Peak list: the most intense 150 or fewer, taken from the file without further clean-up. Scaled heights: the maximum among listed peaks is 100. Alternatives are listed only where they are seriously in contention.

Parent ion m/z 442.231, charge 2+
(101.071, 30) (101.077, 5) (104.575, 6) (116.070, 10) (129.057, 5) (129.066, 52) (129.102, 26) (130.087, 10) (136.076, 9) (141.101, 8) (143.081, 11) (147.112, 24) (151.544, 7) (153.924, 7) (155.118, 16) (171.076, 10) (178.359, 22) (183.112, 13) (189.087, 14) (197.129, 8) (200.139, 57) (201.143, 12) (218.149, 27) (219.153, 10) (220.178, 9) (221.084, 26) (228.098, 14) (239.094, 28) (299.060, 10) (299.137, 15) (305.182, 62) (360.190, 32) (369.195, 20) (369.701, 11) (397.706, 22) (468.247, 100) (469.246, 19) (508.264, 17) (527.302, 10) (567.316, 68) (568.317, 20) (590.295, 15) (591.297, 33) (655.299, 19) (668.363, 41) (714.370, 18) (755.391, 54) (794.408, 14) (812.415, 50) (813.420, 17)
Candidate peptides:
- AGSTVYSAK (99%)
Mods: none
Monoisotopic mass: 882.4447 Da
Bonds covered: 8 of 8
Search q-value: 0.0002
From protein: Outer membrane protein U (ompU, P0C6Q6)
Position in protein: 31-39
Taxon: Vibrio cholerae
Residues whose order the peaks leave open: none
Marked peaks: 147.112 y1 | 218.149 y2 | 305.182 y3 | 468.247 y4 | 567.316 y5 | 668.363 y6 | 755.391 y7 | 812.415 y8 | 129.066 b2 | 129.102 y1-H2O | 130.087 y1-NH3 | 200.139 y2-H2O | 369.195 y7-H2O++ | 794.408 y8-H2O | 397.706 y8-H2O++ | 299.137 b4-H2O | 101.071 a2 | 171.076 int(ST-H2O) | 189.087 int(ST) | 136.076 Imm-Y | 201.143 y2-H2O isotope | 219.153 y2 isotope | 469.246 y4 isotope | 568.317 y5 isotope | 813.420 y8 isotope

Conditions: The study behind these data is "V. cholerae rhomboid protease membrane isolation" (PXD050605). Biological source: Vibrio cholerae O1 biovar El Tor str. N16961. Recorded for this sample: strain: N16961; material: membrane fraction; fraction: gel band 10. Enzymatic digestion was performed using trypsin. The mass spectrometer used for acquisition was Orbitrap Fusion Lumos.